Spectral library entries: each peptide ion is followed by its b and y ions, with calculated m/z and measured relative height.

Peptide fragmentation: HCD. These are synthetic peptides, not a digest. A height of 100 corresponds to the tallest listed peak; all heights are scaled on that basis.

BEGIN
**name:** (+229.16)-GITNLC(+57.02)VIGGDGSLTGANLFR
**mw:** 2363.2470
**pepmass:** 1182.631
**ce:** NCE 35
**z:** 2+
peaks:
(175.119 | 23) "y(1)"
(287.192 | 31) "b(1)"
(322.187 | 4) "y(2)"
(400.276 | 33) "b(2)"
(435.271 | 4) "y(3)"
(501.323 | 25) "b(3)"
(549.314 | 4) "y(4)"
(615.366 | 49) "b(4)"
(620.352 | 3) "y(5)"
(677.373 | 7) "y(6)"
(728.450 | 33) "b(5)"
(778.421 | 8) "y(7)"
(888.481 | 53) "b(6)"
(891.505 | 5) "y(8)"
(978.537 | 3) "y(9)"
(987.549 | 46) "b(7)"
(1035.558 | 100) "y(10)"
(1100.634 | 32) "b(8)"
(1150.585 | 10) "y(11)"
(1157.655 | 10) "b(9)"
(1207.607 | 11) "y(12)"
(1214.677 | 4) "b(10)"
(1264.628 | 55) "y(13)"
(1329.703 | 31) "b(11)"
(1377.712 | 33) "y(14)"
(1386.725 | 2) "b(12)"
(1473.757 | 6) "b(13)"
(1476.781 | 15) "y(15)"
(1586.841 | 2) "b(14)"
(1636.811 | 24) "y(16)"
(1687.889 | 2) "b(15)"
(1749.895 | 8) "y(17)"
(1863.938 | 8) "y(18)"
(1964.986 | 8) "y(19)"
END

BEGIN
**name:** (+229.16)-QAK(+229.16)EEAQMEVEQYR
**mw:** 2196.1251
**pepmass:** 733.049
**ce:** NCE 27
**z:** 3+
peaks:
(175.119 | 40) "y(1)"
(338.182 | 8) "y(2)"
(358.229 | 28) "b(1)"
(393.766 | 16) "b(3)^2"
(429.266 | 10) "b(2)"
(458.287 | 43) "b(4)^2"
(466.241 | 35) "y(3)"
(522.808 | 83) "b(5)^2"
(558.327 | 42) "b(6)^2"
(595.283 | 11) "y(4)"
(622.356 | 93) "b(7)^2"
(687.876 | 43) "b(8)^2"
(694.352 | 28) "y(5)"
(752.398 | 100) "b(9)^2"
(801.932 | 40) "b(10)^2"
(823.394 | 14) "y(6)"
(866.453 | 55) "b(11)^2"
(884.940 | 7) "y(12)^2"
(920.459 | 25) "y(13)^2"
(930.482 | 28) "b(12)^2"
(1012.014 | 17) "b(13)^2"
(1082.494 | 7) "y(8)"
(1411.616 | 4) "y(11)"
END

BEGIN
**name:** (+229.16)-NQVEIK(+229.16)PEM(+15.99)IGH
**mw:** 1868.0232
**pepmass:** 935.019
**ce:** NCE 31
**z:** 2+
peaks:
(156.077 | 44) "y(1)"
(213.098 | 42) "y(2)"
(326.182 | 19) "y(3)"
(344.213 | 37) "b(1)"
(472.272 | 65) "b(2)"
(571.340 | 45) "b(3)"
(585.866 | 66) "b(6)^2"
(698.914 | 88) "b(8)^2"
(699.313 | 62) "y(6)"
(700.383 | 80) "b(4)"
(772.431 | 63) "b(9)^2"
(813.467 | 63) "b(5)"
(828.973 | 70) "b(10)^2"
(857.484 | 92) "b(11)^2"
(1056.571 | 20) "y(7)"
(1169.655 | 14) "y(8)"
(1170.725 | 100) "b(6)"
(1298.698 | 20) "y(9)"
(1396.820 | 16) "b(8)"
(1713.961 | 12) "b(11)"
END

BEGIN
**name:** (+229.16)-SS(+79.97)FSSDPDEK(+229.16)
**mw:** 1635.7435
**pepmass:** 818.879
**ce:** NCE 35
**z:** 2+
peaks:
(317.202 | 14) "b(1)"
(376.276 | 19) "y(1)"
(484.201 | 3) "b(2)"
(505.318 | 49) "y(2)"
(620.345 | 4) "y(3)"
(717.398 | 100) "y(4)"
(832.425 | 4) "y(5)"
(919.457 | 4) "y(6)"
(920.360 | 11) "b(6)"
(1006.489 | 5) "y(7)"
(1132.440 | 2) "b(8)"
(1153.557 | 5) "y(8)"
END

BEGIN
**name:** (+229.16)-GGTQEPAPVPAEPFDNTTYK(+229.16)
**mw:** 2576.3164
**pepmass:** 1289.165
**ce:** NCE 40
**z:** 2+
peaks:
(287.192 | 9) "b(1)"
(344.213 | 12) "b(2)"
(376.276 | 42) "y(1)"
(445.261 | 27) "b(3)"
(539.339 | 32) "y(2)"
(573.319 | 59) "b(4)"
(640.387 | 25) "y(3)"
(702.362 | 100) "b(5)"
(741.434 | 14) "y(4)"
(756.383 | 1) "y(11)^2"
(799.415 | 40) "b(6)"
(855.477 | 35) "y(5)"
(870.452 | 53) "b(7)"
(967.505 | 9) "b(8)"
(970.504 | 11) "y(6)"
(1066.573 | 28) "b(9)"
(1117.573 | 4) "y(7)"
(1214.625 | 45) "y(8)"
(1234.663 | 4) "b(11)"
(1343.668 | 5) "y(9)"
(1363.706 | 6) "b(12)"
(1414.705 | 3) "y(10)"
(1511.758 | 23) "y(11)"
(1610.826 | 2) "y(12)"
(1707.879 | 4) "y(13)"
END

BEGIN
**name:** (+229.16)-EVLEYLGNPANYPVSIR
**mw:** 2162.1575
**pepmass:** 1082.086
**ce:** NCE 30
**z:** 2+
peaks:
(175.119 | 24) "y(1)"
(288.203 | 5) "y(2)"
(359.213 | 58) "b(1)"
(375.235 | 10) "y(3)"
(458.281 | 62) "b(2)"
(571.356 | 94) "y(5)"
(700.408 | 95) "b(4)"
(734.420 | 18) "y(6)"
(796.907 | 11) "y(14)^2"
(848.462 | 13) "y(7)"
(863.471 | 72) "b(5)"
(919.500 | 4) "y(8)"
(976.555 | 68) "b(6)"
(1016.552 | 93) "y(9)"
(1033.577 | 30) "b(7)"
(1130.595 | 28) "y(10)"
(1147.620 | 75) "b(8)"
(1187.617 | 100) "y(11)"
(1244.672 | 3) "b(9)"
(1300.701 | 52) "y(12)"
(1315.710 | 11) "b(10)"
(1429.752 | 15) "b(11)"
(1463.764 | 62) "y(13)"
(1592.807 | 58) "y(14)"
(1705.891 | 38) "y(15)"
(1788.937 | 4) "b(14)"
(1804.959 | 23) "y(16)"
(1989.053 | 5) "b(16)"
END

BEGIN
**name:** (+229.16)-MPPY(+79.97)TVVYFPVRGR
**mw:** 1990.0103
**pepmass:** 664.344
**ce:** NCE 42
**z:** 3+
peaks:
(175.119 | 16) "y(1)"
(194.624 | 2) "y(3)^2"
(232.140 | 18) "y(2)"
(292.685 | 24) "y(5)^2"
(361.211 | 100) "b(1)"
(366.219 | 14) "y(6)^2"
(388.242 | 4) "y(3)"
(447.751 | 14) "y(7)^2"
(458.263 | 20) "b(2)"
(487.310 | 2) "y(4)"
(497.285 | 12) "y(8)^2"
(546.819 | 2) "y(9)^2"
(555.316 | 1) "b(3)"
(584.363 | 31) "y(5)"
(597.343 | 3) "y(10)^2"
(731.431 | 12) "y(6)"
(798.346 | 10) "b(4)"
(815.911 | 4) "y(13)^2"
(894.494 | 11) "y(7)"
(899.394 | 9) "b(5)"
(993.563 | 4) "y(8)"
(998.462 | 6) "b(6)"
(1092.631 | 1) "y(9)"
(1097.530 | 2) "b(7)"
END

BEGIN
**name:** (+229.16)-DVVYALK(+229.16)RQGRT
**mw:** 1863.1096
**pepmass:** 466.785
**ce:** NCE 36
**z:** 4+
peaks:
(120.066 | 2) "y(1)"
(276.167 | 1) "y(2)"
(309.178 | 1) "y(5)^2"
(333.188 | 4) "y(3)"
(345.197 | 39) "b(1)"
(386.914 | 2) "y(8)^3"
(441.268 | 30) "y(9)^3"
(444.266 | 100) "b(2)"
(461.247 | 11) "y(4)"
(468.631 | 6) "b(8)^3"
(474.291 | 8) "y(10)^3"
(507.314 | 24) "y(11)^3"
(530.324 | 12) "b(10)^3"
(543.334 | 76) "b(3)"
(544.349 | 18) "y(7)^2"
(579.867 | 5) "y(8)^2"
(582.358 | 2) "b(11)^3"
(624.392 | 4) "b(7)^2"
(661.399 | 9) "y(9)^2"
(706.397 | 20) "b(4)"
(710.933 | 5) "y(10)^2"
(760.467 | 3) "y(11)^2"
(777.434 | 17) "b(5)"
(890.518 | 2) "b(6)"
END

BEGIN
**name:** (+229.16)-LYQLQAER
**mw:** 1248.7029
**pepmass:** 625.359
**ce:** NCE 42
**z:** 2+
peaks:
(175.119 | 100) "y(1)"
(304.162 | 9) "y(2)"
(343.254 | 56) "b(1)"
(375.199 | 13) "y(3)"
(503.257 | 9) "y(4)"
(506.318 | 51) "b(2)"
(616.341 | 14) "y(5)"
(634.376 | 99) "b(3)"
(744.400 | 13) "y(6)"
(747.460 | 34) "b(4)"
(875.519 | 20) "b(5)"
(907.463 | 33) "y(7)"
(946.556 | 4) "b(6)"
END

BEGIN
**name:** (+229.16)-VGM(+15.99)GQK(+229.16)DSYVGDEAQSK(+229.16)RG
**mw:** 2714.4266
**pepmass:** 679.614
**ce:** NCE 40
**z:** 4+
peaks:
(232.140 | 5) "y(2)"
(295.203 | 2) "y(3)^2"
(329.239 | 23) "b(1)"
(338.719 | 2) "y(4)^2"
(386.260 | 13) "b(2)"
(402.748 | 2) "y(5)^2"
(438.267 | 47) "y(6)^2"
(502.788 | 100) "y(7)^2"
(538.320 | 3) "b(6)^2"
(560.301 | 5) "y(8)^2"
(588.812 | 10) "y(9)^2"
(589.398 | 2) "y(3)"
(595.834 | 8) "b(7)^2"
(638.346 | 8) "y(10)^2"
(639.350 | 8) "b(8)^2"
(666.693 | 3) "y(14)^3"
(676.430 | 3) "y(4)"
(718.376 | 7) "b(5)"
(719.878 | 10) "y(11)^2"
(720.881 | 9) "b(9)^2"
(728.387 | 27) "y(16)^3"
(763.394 | 37) "y(12)^2"
(770.416 | 7) "b(10)^2"
(796.406 | 3) "y(18)^3"
(820.908 | 8) "y(13)^2"
(856.440 | 6) "b(12)^2"
(875.526 | 6) "y(6)"
(920.961 | 3) "b(13)^2"
(1004.569 | 8) "y(7)"
(1020.509 | 3) "b(15)^2"
(1119.596 | 5) "y(8)"
(1176.617 | 11) "y(9)"
(1275.685 | 5) "y(10)"
END